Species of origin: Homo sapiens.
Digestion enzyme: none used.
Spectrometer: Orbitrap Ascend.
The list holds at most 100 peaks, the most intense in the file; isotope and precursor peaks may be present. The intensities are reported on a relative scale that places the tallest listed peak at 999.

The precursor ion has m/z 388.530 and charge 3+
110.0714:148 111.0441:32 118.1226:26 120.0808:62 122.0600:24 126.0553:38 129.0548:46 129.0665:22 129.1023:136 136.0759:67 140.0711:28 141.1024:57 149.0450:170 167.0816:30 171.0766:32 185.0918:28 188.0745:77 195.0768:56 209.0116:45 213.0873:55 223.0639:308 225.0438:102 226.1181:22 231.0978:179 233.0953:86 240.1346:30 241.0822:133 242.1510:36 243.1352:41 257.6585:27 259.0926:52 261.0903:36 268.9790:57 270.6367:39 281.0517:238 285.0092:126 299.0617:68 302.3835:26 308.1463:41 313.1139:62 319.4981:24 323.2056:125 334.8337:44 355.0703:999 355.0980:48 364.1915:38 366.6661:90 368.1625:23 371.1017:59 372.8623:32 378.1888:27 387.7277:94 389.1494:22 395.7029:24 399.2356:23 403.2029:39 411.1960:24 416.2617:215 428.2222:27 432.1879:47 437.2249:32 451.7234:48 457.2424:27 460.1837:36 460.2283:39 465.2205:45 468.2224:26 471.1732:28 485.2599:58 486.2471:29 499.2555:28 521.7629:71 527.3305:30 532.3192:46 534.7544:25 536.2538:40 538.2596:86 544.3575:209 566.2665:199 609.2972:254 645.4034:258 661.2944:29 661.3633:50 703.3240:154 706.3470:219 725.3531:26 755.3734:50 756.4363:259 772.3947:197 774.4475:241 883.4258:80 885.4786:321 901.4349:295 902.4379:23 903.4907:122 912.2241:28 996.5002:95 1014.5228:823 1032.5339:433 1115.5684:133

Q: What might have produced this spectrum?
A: MEEETKRQL
Probability: 0.99

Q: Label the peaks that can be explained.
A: 1014.52 (y8-H2O), 1032.53 (y8), 885.48 (y7-H2O), 756.44 (y6-H2O), 645.40 (y5), 774.45 (y6), 416.26 (y3), 544.36 (y4), 323.21 (y5(2+)), 903.49 (y7), 233.10 (a2), 243.14 (y2-NH3), 261.09 (b2), 242.15 (y2-H2O), 527.33 (y4-NH3), 399.24 (y3-NH3)